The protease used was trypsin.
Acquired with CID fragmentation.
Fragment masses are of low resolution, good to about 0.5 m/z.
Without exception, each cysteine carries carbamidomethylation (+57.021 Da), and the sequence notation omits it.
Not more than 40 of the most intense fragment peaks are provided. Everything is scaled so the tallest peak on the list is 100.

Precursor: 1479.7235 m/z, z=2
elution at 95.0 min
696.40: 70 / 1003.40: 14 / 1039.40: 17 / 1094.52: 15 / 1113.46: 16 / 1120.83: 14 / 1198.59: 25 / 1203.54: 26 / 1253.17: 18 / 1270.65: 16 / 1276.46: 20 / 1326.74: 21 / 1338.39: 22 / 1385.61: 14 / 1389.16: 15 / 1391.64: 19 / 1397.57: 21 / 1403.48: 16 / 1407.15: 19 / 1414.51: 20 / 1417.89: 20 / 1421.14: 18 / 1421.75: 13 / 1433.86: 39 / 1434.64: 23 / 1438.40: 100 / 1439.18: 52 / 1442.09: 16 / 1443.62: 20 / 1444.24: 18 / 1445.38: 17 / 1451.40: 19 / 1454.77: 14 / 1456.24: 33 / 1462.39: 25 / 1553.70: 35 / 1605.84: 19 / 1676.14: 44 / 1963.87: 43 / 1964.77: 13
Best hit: GLN(deam)GVPDIVECSYVQSTVTELPFFASK, 0.45; else another sequence or form, 0.55
Peak identities: y6 696.40, y17 1963.87, y14 1553.70, y12 1326.74, y26^2 1451.40, y9 1039.40, y13 1454.77, y25-H2O^2 1385.61, y17 iso1 1964.77